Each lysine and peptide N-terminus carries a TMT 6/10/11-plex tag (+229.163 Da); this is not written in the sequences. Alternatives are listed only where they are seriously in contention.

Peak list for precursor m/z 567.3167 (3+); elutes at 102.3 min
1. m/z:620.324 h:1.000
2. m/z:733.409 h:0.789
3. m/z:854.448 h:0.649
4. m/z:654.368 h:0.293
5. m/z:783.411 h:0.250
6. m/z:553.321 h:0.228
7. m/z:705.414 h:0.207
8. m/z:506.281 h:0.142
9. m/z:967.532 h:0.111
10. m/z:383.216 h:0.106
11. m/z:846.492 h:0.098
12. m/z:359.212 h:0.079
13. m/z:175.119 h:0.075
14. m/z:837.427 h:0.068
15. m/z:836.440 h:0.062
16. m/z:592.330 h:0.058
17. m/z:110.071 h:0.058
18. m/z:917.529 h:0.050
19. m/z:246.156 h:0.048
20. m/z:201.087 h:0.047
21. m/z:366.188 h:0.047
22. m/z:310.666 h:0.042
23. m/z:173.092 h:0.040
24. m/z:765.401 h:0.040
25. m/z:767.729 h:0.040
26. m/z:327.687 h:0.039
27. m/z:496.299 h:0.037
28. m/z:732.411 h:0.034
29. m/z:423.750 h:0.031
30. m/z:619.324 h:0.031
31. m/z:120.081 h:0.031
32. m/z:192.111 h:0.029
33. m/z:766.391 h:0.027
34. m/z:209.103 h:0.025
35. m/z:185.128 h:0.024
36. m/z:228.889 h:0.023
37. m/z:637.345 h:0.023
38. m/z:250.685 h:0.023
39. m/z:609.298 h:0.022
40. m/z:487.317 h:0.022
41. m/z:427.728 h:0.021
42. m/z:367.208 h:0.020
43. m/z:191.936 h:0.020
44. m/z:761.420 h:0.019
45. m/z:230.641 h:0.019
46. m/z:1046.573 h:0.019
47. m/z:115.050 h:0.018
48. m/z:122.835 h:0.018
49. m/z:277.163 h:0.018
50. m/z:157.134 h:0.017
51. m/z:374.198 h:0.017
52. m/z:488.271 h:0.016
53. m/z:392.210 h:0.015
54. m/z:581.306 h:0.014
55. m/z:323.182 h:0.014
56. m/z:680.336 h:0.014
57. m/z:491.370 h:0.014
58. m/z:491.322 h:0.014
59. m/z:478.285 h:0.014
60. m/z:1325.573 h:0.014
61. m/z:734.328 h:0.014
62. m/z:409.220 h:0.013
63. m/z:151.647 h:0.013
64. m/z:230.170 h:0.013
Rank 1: EFNIIAETGIHAR (secure, 99%)
Modifications: only the fixed ones; Molecular formula: C73[13C]4H123N20[15N]O22; Matched intensity: 91%; Bonds covered: 12 of 12; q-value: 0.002; Protein's organism: Lacticaseibacillus rhamnosus; Stretches of unproven order: none
Fragment assignments: 620.324 b3, 733.409 b4, 854.448 y8, 654.368 y6, 783.411 y7, 553.321 y5, 705.414 a4, 506.281 b2, 967.532 y9, 383.216 y3, 846.492 b5, 359.212 b1, 175.119 y1, 837.427 y8-NH3, 836.440 y8-H2O, 592.330 a3, 110.071 immonium H, 917.529 b6, 246.156 y2, 201.087 int(AE), 366.188 y3-NH3, 173.092 int(AE-CO), 765.401 y7-H2O, 327.687 y6²⁺, 496.299 y4, 120.081 immonium F, 192.111 y3²⁺, 766.391 y7-NH3, 209.103 int(HA), 185.128 int(IA), 637.345 y6-NH3, 427.728 y8²⁺, 1046.573 b7, 277.163 y5²⁺, 157.134 int(IA-CO), 488.271 b2-H2O, 392.210 y7²⁺, 478.285 a2, 409.220 int(TGIH), 230.170 intact tag

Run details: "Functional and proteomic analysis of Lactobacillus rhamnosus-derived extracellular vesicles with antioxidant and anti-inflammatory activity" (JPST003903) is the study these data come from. The sample was prepared from Lacticaseibacillus rhamnosus. Vesicles lysed in 8 M urea, reduced with DTT, alkylated with iodoacetamide, trypsin digested, C18 desalted, TMT 6-plex labelled and pooled; nano-LC on PepMap C18 50 cm, 180 min gradient, Orbitrap Exploris 480. The sample: strain: BS-Pro-8 (KCTC 15876BP); material: bacterial vesicles (extracellular vesicles and cell-derived vesicles, pooled); method: TMT 6-plex, nano-LC C18, Orbitrap Exploris 480; tmt channels: extracellular vesicles and cell-derived vesicles. Digested with trypsin. MS/MS fragmentation: HCD.